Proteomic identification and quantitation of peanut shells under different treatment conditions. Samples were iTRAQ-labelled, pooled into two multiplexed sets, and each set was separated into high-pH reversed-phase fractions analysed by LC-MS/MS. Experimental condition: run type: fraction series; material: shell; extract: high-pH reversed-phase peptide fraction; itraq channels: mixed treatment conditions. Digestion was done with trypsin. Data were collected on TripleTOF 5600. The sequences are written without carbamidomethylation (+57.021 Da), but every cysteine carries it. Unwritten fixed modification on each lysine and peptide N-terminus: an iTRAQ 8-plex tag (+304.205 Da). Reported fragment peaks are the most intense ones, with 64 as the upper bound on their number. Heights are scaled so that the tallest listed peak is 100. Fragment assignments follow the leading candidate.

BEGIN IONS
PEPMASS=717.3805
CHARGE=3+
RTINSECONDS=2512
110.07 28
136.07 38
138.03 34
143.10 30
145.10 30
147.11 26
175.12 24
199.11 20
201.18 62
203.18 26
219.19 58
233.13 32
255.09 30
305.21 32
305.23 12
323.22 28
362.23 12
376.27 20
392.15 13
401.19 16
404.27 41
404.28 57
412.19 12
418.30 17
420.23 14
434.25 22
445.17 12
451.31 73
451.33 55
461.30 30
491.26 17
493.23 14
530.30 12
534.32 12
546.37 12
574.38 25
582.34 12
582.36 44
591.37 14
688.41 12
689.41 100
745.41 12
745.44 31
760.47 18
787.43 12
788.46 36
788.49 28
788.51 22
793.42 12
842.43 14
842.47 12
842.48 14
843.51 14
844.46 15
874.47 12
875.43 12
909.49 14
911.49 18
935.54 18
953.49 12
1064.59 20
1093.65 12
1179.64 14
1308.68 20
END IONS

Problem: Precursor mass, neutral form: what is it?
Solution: First m/z − 1.00728, then × 3: 2149.120 Da.

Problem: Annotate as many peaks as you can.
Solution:
582.36,y2
745.41,y3
842.47,y4
404.28,b1
461.30,b2
574.38,b3
689.41,b4
788.49,b5
935.54,b6
1064.59,b7
1179.64,b8
1308.68,b9
953.49,y5-18

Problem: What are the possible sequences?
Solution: VGLDVFEDEPYMK (almost certain, 99%)

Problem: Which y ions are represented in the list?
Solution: y2, y3 and y4.